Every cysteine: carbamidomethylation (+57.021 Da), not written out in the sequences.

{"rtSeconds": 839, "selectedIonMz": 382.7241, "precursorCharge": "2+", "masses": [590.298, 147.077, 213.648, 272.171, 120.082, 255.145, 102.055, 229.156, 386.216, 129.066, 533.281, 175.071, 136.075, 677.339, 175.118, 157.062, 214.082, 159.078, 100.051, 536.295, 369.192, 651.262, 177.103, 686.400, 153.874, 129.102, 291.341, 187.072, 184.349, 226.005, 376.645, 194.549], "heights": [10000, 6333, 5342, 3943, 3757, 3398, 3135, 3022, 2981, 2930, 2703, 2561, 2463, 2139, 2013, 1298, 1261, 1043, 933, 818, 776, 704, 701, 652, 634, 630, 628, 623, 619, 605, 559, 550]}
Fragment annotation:
ion	m/z
y2 +PL	229.16
b5	536.30
Candidate: KHGNVPL (0.60)

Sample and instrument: Organism(s): Mycobacterium tuberculosis. The digesting enzyme was trypsin. Instrument = Q Exactive.